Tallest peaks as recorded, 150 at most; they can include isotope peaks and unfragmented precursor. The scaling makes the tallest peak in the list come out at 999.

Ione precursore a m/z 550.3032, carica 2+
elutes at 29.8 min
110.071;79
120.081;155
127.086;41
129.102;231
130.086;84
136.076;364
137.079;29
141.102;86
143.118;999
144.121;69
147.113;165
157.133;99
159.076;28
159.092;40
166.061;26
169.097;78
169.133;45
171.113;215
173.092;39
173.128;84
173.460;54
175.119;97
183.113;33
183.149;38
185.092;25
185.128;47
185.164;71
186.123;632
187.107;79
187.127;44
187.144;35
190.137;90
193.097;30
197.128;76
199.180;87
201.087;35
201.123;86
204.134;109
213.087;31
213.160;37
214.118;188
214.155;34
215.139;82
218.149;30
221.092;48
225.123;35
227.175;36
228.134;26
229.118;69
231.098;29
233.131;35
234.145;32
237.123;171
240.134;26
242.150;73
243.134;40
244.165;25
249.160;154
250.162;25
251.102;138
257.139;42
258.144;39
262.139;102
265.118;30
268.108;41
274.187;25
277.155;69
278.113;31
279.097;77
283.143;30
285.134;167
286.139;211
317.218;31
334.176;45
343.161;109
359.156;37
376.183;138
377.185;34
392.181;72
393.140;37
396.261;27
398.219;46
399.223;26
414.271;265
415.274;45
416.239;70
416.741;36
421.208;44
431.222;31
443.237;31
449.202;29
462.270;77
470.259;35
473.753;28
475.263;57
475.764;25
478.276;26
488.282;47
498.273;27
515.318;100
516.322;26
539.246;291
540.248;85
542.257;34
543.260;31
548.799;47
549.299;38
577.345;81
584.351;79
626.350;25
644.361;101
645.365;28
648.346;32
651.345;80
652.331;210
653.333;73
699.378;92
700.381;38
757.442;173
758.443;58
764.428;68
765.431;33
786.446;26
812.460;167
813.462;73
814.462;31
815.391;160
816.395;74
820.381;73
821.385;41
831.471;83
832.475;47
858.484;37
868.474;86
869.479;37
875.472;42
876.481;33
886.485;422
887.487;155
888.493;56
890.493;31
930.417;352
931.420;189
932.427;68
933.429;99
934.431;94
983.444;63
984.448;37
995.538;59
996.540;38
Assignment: NVEIETPIGK [0.99]
Modifications: none
Theoretical neutral mass: 1098.5921 Da
Backbone bonds with an ion: 8 of 9
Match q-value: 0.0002
Precursor neutral mass: 1098.592 Da
Residues the ladder does not order: N1-V2
Annotation:
m/z 186.123: a2
m/z 886.485: y8
m/z 414.271: y4
m/z 129.102: y1-H2O
m/z 214.118: b2
m/z 757.442: y7
m/z 147.113: y1
m/z 887.487: y8 M+1
m/z 249.160: y5-H2O^2
m/z 343.161: b3
m/z 204.134: y2
m/z 644.361: y6
m/z 515.318: y5
m/z 868.474: y8-H2O
m/z 130.086: y1-NH3
m/z 187.107: y2-NH3
m/z 758.443: y7 M+1
m/z 888.493: y8 M+2
m/z 415.274: y4 M+1
m/z 187.127: a2 M+1
m/z 869.479: y8-H2O M+1
m/z 317.218: y3
m/z 645.365: y6 M+1
m/z 396.261: y4-H2O
m/z 516.322: y5 M+1
m/z 626.350: y6-H2O
Another precursor seems to contribute: GIDYIYNDK, charge 2, m/z 550.77; its peaks: b2 171.113, y2 262.139, b3 286.139, y3 376.183, b4 449.202, y4 539.246, y5 652.331, y6 815.391, y7 930.417

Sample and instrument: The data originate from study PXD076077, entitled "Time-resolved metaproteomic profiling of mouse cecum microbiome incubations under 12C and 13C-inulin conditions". The enzyme used for digestion was trypsin. Spectra from Orbitrap Fusion, fragmentation method HCD.